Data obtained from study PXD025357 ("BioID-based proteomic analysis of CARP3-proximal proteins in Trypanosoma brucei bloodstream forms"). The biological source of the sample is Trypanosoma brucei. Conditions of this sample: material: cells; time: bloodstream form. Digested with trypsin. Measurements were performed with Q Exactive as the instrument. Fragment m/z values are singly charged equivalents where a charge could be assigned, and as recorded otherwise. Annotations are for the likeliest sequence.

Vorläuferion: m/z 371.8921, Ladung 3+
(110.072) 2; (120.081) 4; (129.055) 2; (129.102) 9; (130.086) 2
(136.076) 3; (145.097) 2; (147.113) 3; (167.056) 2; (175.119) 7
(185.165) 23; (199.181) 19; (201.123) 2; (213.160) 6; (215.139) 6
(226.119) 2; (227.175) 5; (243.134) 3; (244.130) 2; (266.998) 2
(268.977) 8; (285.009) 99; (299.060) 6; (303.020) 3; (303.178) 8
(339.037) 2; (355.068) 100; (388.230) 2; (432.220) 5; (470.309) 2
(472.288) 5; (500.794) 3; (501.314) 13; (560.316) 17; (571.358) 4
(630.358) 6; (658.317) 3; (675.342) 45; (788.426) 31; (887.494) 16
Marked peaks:
175.119  y1 +R
303.178  y2 +Q
432.220  y3 +E
560.316  y4 +K
675.342  y5 +D
788.426  y6 +I
887.494  y7 +V
500.794  y8^2 +L
227.175  b2 +LL
658.317  y5-NH3
199.181  a2
Assignment: LLVIDKEQR
Certainty: confident
PTMs: none; Chemical formula: C49H88N14O15; Error: -0.8 ppm; Bond coverage: 8 of 8; Source protein: Uncharacterized protein (Tb07.22O10.860, Q57XK9); Species: Trypanosoma brucei